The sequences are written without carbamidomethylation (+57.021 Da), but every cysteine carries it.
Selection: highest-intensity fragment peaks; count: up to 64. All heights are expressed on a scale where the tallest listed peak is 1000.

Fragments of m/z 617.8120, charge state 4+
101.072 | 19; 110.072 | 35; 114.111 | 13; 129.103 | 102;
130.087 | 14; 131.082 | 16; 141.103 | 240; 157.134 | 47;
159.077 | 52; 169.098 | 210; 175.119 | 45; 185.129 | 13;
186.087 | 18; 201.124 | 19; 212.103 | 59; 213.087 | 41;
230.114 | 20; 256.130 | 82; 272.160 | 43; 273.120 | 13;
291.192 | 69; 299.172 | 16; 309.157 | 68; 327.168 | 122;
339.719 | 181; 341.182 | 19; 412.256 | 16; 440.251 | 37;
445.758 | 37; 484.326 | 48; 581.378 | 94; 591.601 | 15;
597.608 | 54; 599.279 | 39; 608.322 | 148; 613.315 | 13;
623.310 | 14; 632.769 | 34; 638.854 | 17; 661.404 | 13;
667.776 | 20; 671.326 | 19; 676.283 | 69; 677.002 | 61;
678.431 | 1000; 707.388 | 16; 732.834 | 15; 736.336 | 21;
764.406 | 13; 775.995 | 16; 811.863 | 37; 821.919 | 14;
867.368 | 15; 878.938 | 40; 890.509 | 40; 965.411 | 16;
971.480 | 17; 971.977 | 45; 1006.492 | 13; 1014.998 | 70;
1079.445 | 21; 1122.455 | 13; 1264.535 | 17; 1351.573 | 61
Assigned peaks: {"immonium Q": 101.072, "immonium H": 110.072, "AS-CO internal": 131.082, "a2": 141.103, "AI-CO internal": 157.134, "AS internal": 159.077, "b2": 169.098, "y1": 175.119, "AI internal": 185.129, "GQ internal": 186.087, "IS internal": 201.124, "ASA-H2O internal": 212.103, "PD internal": 213.087, "ASA internal": 230.114, "b3": 256.130, "SAI internal": 272.160, "SGQ internal": 273.120, "y5++": 291.192, "a4": 299.172, "b4-H2O": 309.157, "b4": 327.168, "y6++": 339.719, "KPD internal": 341.182, "a5": 412.256, "b5": 440.251, "y8++": 445.758, "y4": 484.326, "y5": 581.378, "b18+++": 597.608, "precursor-H2O++++": 613.315, "y12++": 638.854, "y6-NH3": 661.404, "y19+++": 677.002, "y6": 678.431, "y13++": 707.388, "y14++": 764.406, "y15++": 821.919, "y16++": 878.938, "y8": 890.509, "y18++": 971.480, "y19-NH3++": 1006.492, "y19++": 1014.998}
Peptide call: PASAISGQNN[Deamidated]NHSGNKPDPPPVLR [probable, 85%] / PASAISGQNNN[Deamidated]HSGNKPDPPPVLR [unlikely, 10%] / PASAISGQN[Deamidated]NNHSGNKPDPPPVLR [unlikely, 5%]
The doubt is over which residue is modified.
Monoisotopic mass: 2467.2204 Da | Share of listed intensity explained: 80% | Measured neutral mass: 2467.219 Da | Residues the ladder does not order: P1-A2, G7-Q8, S13-K16, P17-D18, P21-L23

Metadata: This sample is of Homo sapiens origin. Sample details: material: kidney tissue; method: LC-MS/MS, Q Exactive HF. Protease used: trypsin. The fragments were produced by HCD.